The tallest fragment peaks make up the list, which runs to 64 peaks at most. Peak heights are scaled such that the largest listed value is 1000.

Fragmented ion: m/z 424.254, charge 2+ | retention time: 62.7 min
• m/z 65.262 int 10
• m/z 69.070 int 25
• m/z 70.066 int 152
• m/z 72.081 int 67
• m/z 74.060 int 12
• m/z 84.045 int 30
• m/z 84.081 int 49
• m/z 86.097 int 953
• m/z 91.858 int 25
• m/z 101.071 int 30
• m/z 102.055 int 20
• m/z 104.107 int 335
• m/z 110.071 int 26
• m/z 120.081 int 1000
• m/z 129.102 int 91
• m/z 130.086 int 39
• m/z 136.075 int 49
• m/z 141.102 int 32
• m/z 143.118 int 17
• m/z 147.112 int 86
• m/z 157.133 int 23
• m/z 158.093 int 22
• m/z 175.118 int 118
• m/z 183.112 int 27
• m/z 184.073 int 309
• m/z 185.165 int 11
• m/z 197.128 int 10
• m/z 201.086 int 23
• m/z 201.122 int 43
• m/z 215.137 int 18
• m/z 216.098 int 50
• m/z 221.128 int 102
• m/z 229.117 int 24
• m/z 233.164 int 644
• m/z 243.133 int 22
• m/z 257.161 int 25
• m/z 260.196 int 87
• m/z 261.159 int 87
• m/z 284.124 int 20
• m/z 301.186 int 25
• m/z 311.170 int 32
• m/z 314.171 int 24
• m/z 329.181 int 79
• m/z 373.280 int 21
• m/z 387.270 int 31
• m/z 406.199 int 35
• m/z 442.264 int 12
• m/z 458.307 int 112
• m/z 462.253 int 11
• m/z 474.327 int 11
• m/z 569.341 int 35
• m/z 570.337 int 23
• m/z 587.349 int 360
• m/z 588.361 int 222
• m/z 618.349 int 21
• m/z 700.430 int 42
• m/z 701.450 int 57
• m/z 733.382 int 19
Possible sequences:
  FIEALVR - 99%
Modifications: none
Chemical formula: C40H66N10O10
Theoretical neutral mass: 846.4963 Da
Share of listed intensity explained: 62%
Backbone bonds with an ion: 5 of 6
Source protein: AP-3 complex subunit beta (APL6, P46682)
Protein's organism: Saccharomyces cerevisiae
Residues whose order the peaks leave open: L5-V6
Fragment ions: 175.118 (y1+), 387.270 (y3+), 458.307 (y4+), 587.349 (y5+), 700.430 (y6+), 261.159 (b2+), 158.093 (y1-NH3+), 257.161 (y2-NH3+), 569.341 (y5-H2O+), 233.164 (a2+), 201.086 (internal EA), 215.137 (internal IE-CO), 243.133 (internal IE), 314.171 (internal IEA), 72.081 (immonium V), 84.045 (immonium E-H2O), 86.097 (immonium L/I), 102.055 (immonium E), 120.081 (immonium F)

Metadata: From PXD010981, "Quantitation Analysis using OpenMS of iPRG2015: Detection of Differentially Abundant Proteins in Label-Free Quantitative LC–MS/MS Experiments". Species: Saccharomyces cerevisiae. The sample: strain: S288c (ATCC 204508); material: tryptic digest of whole cells with spiked-in protein digests; spike-in mixture: sample 1. The peptides result from digestion with trypsin. Instrument: Q Exactive, HCD.